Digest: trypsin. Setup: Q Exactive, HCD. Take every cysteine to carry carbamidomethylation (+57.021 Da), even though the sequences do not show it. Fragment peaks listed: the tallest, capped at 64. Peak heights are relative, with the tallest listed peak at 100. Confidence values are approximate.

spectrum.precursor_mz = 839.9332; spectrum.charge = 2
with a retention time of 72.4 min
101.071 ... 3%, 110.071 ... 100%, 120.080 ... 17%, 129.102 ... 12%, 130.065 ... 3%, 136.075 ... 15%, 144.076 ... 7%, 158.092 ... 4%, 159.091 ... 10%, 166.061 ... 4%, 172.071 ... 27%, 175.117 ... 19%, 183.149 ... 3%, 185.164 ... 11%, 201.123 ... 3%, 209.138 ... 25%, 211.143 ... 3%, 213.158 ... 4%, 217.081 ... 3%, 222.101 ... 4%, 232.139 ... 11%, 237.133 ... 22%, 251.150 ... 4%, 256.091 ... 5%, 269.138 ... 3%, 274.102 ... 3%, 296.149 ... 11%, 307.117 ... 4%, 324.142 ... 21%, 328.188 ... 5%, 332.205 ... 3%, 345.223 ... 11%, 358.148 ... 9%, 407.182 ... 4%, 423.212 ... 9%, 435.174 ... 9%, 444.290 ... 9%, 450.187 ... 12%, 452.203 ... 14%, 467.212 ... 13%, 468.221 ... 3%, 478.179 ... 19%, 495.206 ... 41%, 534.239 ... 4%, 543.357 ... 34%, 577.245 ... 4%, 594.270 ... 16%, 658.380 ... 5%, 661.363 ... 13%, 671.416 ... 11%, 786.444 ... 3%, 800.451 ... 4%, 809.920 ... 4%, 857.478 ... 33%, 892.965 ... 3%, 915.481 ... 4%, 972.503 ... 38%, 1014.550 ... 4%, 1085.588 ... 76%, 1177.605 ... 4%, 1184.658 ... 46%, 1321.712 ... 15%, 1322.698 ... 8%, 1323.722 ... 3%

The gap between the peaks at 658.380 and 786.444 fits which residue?
Here the gap is 128.064, a match for glutamine (Q) with its residue mass of 128.059.

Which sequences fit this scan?
[+43.0058]-QWHVIDAQDVVLGR
Probability correct: 90%

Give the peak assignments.
101.071: Imm-Q; 110.071: Imm-H; 144.076: a1; 158.092: y1-NH3; 159.091: Imm-W; 172.071: b1; 175.117: y1; 185.164: int. VI-CO; 209.138: int. HV-CO; 213.158: int. VI; 232.139: y2; 237.133: int. HV; 296.149: int. WH-CO; 324.142: int. WH; 345.223: y3; 358.148: b2; 423.212: int. WHV; 444.290: y4; 467.212: a3; 478.179: b3-NH3; 495.206: b3; 543.357: y5; 577.245: b4-NH3; 594.270: b4; 658.380: y6; 661.363: y12 2+; 786.444: y7; 857.478: y8; 972.503: y9; 1085.588: y10; 1184.658: y11; 1321.712: y12

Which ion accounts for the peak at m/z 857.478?
The ion y8 accounts for m/z 857.478: the last 8 residues (AQDVVLGR), charge 1+.

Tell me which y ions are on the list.
y1, y2, y3, y4, y5, y6, y7, y8, y9, y10, y11 and y12.

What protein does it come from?
Large ribosomal subunit protein uL13 (rplM, Q53874), residues 14 to 27.

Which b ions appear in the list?
b1, b2, b3 and b4.